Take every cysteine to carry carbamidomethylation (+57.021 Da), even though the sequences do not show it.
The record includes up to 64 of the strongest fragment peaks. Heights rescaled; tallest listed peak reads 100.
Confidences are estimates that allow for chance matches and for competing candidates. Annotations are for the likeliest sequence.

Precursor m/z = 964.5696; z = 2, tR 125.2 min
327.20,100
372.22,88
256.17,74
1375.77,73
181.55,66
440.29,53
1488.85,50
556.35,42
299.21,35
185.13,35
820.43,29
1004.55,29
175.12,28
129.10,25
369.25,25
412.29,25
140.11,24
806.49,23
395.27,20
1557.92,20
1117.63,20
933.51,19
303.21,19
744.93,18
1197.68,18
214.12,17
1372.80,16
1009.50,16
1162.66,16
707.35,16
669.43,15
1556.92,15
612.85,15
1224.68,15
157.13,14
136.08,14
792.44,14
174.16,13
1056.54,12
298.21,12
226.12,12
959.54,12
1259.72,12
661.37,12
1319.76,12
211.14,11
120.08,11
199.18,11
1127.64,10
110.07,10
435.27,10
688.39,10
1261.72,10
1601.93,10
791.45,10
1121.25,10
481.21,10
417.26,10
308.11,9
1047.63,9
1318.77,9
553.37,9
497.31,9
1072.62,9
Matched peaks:
372.22: y4+
556.35: y5+ +K(prop)
669.43: y6+ +I
806.49: y7+ +H
1047.63: y9+ +QI
1162.66: y10+ +D
1261.72: y11+ +V
1375.77: y13+ +GG
688.39: y13++
1488.85: y14+ +L
744.93: y14++
1601.93: y15+ +I
185.13: b2+ +LA
256.17: b3+ +A
327.20: b4+ +A
440.29: b5+ +I
553.37: b6+ +L
1259.72: b13+
1372.80: b14+ +I
1556.92: b15+ +K(prop)
129.10: y1-H2O+
157.13: a2+
299.21: a4+
412.29: a5+
214.12: int. AAA
226.12: int. PGA
298.21: int. IK(prop)
369.25: int. AAIL
395.27: int. IK(prop)P
435.27: int. HIK(prop)
110.07: imm. H
1557.92: b15+ 13C
Candidates, best first:
#1 LAAAILGGVDQIHIK(prop)PGAK (strong)
PTMs: propionylation on K15
Precursor mass error: -0.4 ppm
Matched intensity: 63%
Bonds covered: 12 of 18
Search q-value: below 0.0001
Organism: Homo sapiens

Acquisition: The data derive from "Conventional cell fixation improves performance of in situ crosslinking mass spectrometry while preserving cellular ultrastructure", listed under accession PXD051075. Species in the dataset: Escherichia coli and Homo sapiens. Sample details: strain: A549; material: cells; treatment: 4% formaldehyde fixation; dose: 1 mM labeling reagent; time: 30 min labeling; medium: Ham's F-12K with 10% FBS. Enzyme: trypsin. Instrument used: Orbitrap Eclipse. Fragmentation used: HCD.